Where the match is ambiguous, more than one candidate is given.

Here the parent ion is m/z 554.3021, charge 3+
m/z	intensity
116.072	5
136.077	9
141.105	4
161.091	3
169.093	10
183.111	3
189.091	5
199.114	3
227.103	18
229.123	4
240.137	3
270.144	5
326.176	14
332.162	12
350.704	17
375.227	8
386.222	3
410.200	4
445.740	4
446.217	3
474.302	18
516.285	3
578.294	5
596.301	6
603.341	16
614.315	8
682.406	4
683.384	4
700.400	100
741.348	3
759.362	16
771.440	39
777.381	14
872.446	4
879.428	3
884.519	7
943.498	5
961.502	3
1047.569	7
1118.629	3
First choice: STVGTPAYIAPEVLSR - confident
PTMs: none
Chemical formula: C74H121N19O24
Precursor mass error: +0.8 ppm
Labelled peaks: y4 = 474.302, y5 +E = 603.341, y6 +P = 700.400, y6++ = 350.704, y7 +A = 771.440, y7++ = 386.222, y8 +I = 884.519, y9 +Y = 1047.569, y10 +A = 1118.629, b5 = 446.217, b7 +PA = 614.315, b8 +Y = 777.381, b10 +IA = 961.502, y6-NH3 = 683.384, b3-H2O = 270.144, b7-H2O = 596.301, b8-H2O = 759.362, b9-H2O = 872.446, b10-H2O = 943.498, a2 = 161.091, PE internal = 227.103, PAY internal = 332.162, PAYIA internal = 516.285, immonium Y = 136.077

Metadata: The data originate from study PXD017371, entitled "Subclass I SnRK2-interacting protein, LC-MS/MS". Sample: Arabidopsis thaliana. Sample conditions: material: seedlings, GFP immunoprecipitate; extract: anti-GFP co-immunoprecipitation. Protease: trypsin. Acquired on TripleTOF 5600.